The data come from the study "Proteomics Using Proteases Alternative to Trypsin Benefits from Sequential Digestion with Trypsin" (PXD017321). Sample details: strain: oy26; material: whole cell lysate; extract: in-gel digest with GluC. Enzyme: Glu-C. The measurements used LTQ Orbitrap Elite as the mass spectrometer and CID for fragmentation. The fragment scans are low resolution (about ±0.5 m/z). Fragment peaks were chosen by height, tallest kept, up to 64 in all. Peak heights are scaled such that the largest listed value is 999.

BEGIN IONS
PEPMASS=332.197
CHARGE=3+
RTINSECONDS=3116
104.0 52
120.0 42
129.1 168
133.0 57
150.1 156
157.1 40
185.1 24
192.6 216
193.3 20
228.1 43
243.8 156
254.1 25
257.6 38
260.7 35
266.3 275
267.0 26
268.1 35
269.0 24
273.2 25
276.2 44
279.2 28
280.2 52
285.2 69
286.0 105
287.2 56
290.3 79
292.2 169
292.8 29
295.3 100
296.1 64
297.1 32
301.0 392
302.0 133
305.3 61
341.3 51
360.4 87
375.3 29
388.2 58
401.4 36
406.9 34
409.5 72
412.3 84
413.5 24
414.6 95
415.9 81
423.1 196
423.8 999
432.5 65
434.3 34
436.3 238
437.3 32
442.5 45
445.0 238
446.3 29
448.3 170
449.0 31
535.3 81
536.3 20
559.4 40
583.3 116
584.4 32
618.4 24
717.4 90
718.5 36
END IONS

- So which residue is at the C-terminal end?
  Residue: methionine (M).

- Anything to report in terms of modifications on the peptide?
  Modifications to report: none.

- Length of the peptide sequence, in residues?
  The peptide has 9 residues.

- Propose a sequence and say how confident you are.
  VKAIFKSAM - confident

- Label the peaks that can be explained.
  104.0 (imm M) | 120.0 (imm F) | 150.1 (y1) | 228.1 (b2) | 280.2 (b5++) | 292.2 (y5++) | 412.3 (b4) | 413.5 (b4 iso1) | 423.1 (b8++) | 436.3 (y4) | 437.3 (y4 iso1) | 448.3 (y8++) | 559.4 (b5) | 583.3 (y5) | 584.4 (y5 iso1)